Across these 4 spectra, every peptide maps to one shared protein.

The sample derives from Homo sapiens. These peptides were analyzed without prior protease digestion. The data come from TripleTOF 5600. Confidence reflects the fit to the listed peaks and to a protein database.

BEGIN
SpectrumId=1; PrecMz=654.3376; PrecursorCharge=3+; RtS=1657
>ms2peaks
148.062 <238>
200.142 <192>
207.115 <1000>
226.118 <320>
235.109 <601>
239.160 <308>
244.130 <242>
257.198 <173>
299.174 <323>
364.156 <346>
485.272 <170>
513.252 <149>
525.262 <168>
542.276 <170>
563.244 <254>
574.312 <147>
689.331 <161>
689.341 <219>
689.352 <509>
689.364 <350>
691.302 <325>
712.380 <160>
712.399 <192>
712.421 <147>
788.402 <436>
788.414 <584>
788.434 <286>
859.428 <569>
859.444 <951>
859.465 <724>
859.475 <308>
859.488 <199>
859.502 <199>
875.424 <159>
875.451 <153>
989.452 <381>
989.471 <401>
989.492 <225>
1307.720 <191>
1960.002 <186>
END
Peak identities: 148.062 y1; 207.115 a2; 235.109 b2; 244.130 internal-DK; 364.156 b3; 563.244 b5; 574.312 y5; 689.341 y6; 691.302 b7; 788.414 y7; 859.444 y8; 875.424 b9; 989.471 b10
Leading candidate: SFEAQGALANIAVDKANLE
Confidence: secure

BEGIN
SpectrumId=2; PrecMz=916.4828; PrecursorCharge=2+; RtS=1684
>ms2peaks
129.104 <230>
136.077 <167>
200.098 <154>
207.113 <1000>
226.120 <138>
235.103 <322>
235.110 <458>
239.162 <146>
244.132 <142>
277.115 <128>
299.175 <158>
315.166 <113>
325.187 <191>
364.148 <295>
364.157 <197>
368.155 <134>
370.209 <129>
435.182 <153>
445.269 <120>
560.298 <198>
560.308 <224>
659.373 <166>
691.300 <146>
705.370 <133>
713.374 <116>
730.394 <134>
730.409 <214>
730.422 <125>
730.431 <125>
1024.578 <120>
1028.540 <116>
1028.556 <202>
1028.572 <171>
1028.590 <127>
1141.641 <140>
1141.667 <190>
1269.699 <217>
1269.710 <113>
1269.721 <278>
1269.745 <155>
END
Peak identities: 207.113 a2; 235.110 b2; 315.166 internal-DKA; 364.148 b3; 370.209 internal-QGAL; 435.182 b4; 445.269 y4; 560.308 y5; 659.373 y6; 691.300 b7; 713.374 y7-NH3; 730.409 y7; 1028.572 y10; 1141.667 y11; 1269.721 y13
Leading candidate: SFEAQGALANIAVDKANL
Confidence: secure

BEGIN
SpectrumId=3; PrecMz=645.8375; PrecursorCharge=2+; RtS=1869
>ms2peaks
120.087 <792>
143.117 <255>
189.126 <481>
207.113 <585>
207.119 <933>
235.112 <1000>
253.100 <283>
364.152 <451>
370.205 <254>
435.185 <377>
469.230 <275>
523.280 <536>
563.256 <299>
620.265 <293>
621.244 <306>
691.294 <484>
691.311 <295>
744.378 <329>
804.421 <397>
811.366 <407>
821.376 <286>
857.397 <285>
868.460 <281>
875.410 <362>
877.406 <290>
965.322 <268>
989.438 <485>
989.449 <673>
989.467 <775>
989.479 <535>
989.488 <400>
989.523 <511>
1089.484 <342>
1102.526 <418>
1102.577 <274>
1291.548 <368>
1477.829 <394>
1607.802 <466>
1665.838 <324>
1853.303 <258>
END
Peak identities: 189.126 y2; 207.113 a2; 235.112 b2; 364.152 b3; 435.185 b4; 563.256 b5; 620.265 b6; 691.311 b7; 875.410 b9; 989.467 b10
Leading candidate: SFEAQGALANIAV
Confidence: secure

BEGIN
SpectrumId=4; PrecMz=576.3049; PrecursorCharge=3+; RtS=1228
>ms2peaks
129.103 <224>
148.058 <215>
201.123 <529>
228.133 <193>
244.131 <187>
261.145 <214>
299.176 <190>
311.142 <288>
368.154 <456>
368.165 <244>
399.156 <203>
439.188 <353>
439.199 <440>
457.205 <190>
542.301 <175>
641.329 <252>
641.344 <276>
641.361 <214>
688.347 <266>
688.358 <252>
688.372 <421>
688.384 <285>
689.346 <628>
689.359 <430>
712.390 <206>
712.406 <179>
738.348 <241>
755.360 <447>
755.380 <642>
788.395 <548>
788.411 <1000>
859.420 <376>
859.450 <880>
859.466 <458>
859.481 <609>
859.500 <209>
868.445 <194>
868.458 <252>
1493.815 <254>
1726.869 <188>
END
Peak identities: 148.058 y1; 261.145 y2; 368.154 b4-H2O; 439.199 b5-H2O; 457.205 b5; 641.329 b7; 641.344 b13²⁺; 689.346 y6; 738.348 b8-NH3; 755.360 b8; 788.411 y7; 859.450 y8; 868.458 b9
Leading candidate: EAQGALANIAVDKANLE
Confidence: secure

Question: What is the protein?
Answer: HLA class II histocompatibility antigen, DR alpha chain (HLA-DRA, P01903).

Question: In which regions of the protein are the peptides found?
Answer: SFEAQGALANIAV (78-90), SFEAQGALANIAVDKANL (78-95), SFEAQGALANIAVDKANLE (78-96), EAQGALANIAVDKANLE (80-96).

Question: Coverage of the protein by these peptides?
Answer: The covered part amounts to 19 of 254 residues (7%).